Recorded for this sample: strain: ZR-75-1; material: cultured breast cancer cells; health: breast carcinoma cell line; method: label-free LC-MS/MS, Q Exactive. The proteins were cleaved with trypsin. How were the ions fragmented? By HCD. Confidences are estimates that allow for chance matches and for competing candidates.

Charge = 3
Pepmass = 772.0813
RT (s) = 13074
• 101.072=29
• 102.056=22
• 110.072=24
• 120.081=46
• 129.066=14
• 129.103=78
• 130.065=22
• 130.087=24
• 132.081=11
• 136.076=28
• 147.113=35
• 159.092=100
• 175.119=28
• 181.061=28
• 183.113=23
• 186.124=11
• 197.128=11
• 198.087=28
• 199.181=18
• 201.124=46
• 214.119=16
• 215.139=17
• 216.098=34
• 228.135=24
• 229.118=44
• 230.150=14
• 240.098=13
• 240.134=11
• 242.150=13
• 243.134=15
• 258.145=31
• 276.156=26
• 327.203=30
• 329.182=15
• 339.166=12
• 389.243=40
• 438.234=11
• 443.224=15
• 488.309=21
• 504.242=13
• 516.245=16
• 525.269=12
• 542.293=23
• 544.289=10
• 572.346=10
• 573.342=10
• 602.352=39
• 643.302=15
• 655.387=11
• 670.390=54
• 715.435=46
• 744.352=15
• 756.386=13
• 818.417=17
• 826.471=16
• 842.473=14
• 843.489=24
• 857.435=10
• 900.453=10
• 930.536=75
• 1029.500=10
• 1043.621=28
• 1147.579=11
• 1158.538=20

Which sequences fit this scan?
IDWTKQQEELLSQLNVLEK
Confidence: very strong, 99%

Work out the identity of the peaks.
159.092: W immonium | 129.103: y1-18 | 930.536: y8 | 715.435: y6 | 201.124: a2 | 229.118: b2 | 389.243: y3 | 602.352: y5 | 147.113: y1 | 216.098: internal SQ | 258.145: y2-18 | 327.203: internal LNV | 101.072: Q immonium | 1043.621: y9 | 198.087: internal SQ-18 | 276.156: y2 | 843.489: y7 | 228.135: internal LN | 130.087: y1-17 | 102.056: E immonium | 488.309: y4 | 1158.538: b9 | 215.139: internal EL-28 | 826.471: y7-17 | 214.119: internal NV | 516.245: b4 | 443.224: internal SQLN | 243.134: internal EL | 329.182: internal LSQ | 230.150: internal TK | 242.150: internal QL | 186.124: internal NV-28 | 900.453: b7 | 1029.500: b8 | 544.289: internal WTKQ